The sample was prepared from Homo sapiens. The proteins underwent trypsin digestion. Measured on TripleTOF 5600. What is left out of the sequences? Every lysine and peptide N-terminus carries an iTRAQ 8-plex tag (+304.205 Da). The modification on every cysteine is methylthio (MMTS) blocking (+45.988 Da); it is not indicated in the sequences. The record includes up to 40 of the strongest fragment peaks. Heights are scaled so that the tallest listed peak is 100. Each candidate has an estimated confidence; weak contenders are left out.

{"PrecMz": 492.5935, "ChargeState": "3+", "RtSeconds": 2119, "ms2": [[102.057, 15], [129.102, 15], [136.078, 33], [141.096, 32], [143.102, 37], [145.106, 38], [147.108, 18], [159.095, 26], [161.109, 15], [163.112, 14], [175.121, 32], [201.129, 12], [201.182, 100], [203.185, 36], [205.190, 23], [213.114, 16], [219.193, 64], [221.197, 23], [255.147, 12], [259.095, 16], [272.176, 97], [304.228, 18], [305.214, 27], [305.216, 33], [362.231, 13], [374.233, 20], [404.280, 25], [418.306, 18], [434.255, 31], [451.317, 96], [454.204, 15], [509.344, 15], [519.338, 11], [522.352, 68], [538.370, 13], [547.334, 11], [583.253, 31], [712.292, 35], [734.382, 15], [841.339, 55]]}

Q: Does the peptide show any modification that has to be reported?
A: No, there is none to report.

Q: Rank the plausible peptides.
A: CEEEIAK
Certainty: very high, 99%

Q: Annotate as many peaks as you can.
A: 451.32 (y1), 522.35 (y2), 841.34 (b4), 712.29 (b3), 583.25 (b2), 305.21 (cleaved tag), 374.23 (y4-NH3^2), 454.20 (b1)

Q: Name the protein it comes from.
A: Kinesin-1 heavy chain (KIF5B, P33176), residues 421 to 427.

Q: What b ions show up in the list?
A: b1, b2, b3 and b4.

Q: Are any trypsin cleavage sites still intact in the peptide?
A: No.

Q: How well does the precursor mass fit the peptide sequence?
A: The calculated m/z comes out at 492.5946, for an error of -2.3 ppm.